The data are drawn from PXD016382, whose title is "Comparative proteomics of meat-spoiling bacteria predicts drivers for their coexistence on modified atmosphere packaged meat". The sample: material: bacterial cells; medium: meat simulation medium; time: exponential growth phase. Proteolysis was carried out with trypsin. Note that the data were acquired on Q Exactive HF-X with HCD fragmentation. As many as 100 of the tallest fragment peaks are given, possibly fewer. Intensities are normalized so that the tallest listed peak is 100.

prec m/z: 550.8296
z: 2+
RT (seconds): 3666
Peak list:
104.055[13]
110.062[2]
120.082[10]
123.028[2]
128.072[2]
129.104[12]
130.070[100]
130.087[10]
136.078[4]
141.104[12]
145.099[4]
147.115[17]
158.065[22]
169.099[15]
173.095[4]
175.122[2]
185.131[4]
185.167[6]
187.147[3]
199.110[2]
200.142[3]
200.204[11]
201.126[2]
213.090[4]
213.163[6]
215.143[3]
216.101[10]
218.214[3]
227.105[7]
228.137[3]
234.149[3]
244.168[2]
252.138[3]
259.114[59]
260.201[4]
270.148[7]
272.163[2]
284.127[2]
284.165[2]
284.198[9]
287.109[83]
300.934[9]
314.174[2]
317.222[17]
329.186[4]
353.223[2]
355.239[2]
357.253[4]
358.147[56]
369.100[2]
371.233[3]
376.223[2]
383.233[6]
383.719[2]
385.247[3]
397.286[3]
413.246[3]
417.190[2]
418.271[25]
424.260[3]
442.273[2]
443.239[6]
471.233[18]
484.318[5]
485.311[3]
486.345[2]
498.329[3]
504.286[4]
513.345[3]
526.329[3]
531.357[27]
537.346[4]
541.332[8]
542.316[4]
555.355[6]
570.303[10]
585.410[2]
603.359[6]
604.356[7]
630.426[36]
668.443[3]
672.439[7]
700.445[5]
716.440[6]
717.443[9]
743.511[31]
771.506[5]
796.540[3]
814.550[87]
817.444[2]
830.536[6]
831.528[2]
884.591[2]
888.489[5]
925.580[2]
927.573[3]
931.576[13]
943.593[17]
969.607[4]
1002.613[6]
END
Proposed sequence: (+26)-MEALVLTGIK
Estimated confidence: 0.90
Calculated mass: 1099.6311 Da
Mass error: +12.3 ppm
Share of listed intensity explained: 71%
Protein match: Zinc-dependent alcohol dehydrogenase family protein (KII88_01880, A0AB35FY11)
Residues: 1-10
Species: Leuconostoc gelidum
Marked peaks: 104.055 (immonium M) | 129.104 (y1-H2O) | 130.070 (a1) | 130.087 (y1-NH3) | 147.115 (y1) | 158.065 (b1) | 185.131 (internal AL) | 185.167 (internal LV-CO) | 187.147 (internal LT-CO) | 213.163 (internal LV) | 215.143 (internal LT) | 259.114 (a2) | 260.201 (y2) | 272.163 (internal LTG) | 284.198 (internal ALV) | 287.109 (b2) | 314.174 (internal EAL) | 317.222 (y3) | 358.147 (b3) | 371.233 (internal VLTG) | 385.247 (internal LTGI) | 397.286 (internal ALVL) | 413.246 (internal EALV) | 418.271 (y4) | 443.239 (a4) | 471.233 (b4) | 513.345 (y5-H2O) | 531.357 (y5) | 542.316 (parent-NH3^2) | 570.303 (b5) | 630.426 (y6) | 743.511 (y7) | 796.540 (y8-H2O) | 814.550 (y8) | 925.580 (y9-H2O) | 943.593 (y9)